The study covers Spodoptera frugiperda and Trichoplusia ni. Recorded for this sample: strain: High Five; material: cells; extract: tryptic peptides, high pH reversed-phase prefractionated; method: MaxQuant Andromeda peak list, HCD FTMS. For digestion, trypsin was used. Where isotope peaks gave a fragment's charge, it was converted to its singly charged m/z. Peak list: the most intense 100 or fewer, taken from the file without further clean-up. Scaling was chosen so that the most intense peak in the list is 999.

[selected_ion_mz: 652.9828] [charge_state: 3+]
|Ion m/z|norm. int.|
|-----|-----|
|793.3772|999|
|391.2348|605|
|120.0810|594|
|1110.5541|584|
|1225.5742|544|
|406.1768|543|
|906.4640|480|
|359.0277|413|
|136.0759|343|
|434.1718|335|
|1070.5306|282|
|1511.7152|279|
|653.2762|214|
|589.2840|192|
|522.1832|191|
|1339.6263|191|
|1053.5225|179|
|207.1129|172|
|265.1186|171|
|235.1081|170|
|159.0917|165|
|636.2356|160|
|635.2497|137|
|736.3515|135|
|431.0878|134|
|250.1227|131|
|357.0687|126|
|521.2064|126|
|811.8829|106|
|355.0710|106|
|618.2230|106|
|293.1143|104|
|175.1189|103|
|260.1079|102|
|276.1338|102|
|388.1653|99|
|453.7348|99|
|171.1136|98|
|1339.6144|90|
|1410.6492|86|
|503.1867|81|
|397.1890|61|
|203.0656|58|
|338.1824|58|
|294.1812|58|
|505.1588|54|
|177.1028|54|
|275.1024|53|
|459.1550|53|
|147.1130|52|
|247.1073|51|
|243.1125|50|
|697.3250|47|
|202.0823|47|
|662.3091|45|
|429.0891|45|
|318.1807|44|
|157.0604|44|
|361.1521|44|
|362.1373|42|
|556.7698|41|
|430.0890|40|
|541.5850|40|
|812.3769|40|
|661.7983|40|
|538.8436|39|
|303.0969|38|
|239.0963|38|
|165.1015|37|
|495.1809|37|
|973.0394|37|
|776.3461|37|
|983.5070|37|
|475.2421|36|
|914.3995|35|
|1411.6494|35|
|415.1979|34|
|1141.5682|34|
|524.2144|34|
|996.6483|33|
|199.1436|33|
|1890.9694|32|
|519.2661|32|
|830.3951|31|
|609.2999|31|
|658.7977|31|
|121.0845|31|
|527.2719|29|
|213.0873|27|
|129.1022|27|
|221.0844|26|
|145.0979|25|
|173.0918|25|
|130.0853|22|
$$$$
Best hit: LGFQTANN[Deamidated]GFLGFNHYR (confidence 0.98)
Calculated mass: 1955.9278 Da; Matched intensity: 46%; Protein's organism: Trichoplusia ni; Order not fixed by the main ion series: L1-G2
Interpreted peaks: imm. F 120.0810, imm. F iso1 121.0845, imm. Y 136.0759, int. TA-CO 145.0979, b2 171.1136, int. TA 173.0918, y1 175.1189, int. FQ 276.1338, b3 318.1807, y2 338.1824, y6(2+) 397.1890, y7(2+) 453.7348, y3 475.2421, y8(2+) 527.2719, y4 589.2840, y11-NH3(2+) 661.7983, y12-NH3(2+) 697.3250, y5 736.3515, y6-NH3 776.3461, y6 793.3772, y14-NH3(2+) 811.8829, y7 906.4640, y8 1053.5225, y9 1110.5541, y10 1225.5742, y11 1339.6144, y12 1410.6492, y12 iso1 1411.6494, y13 1511.7152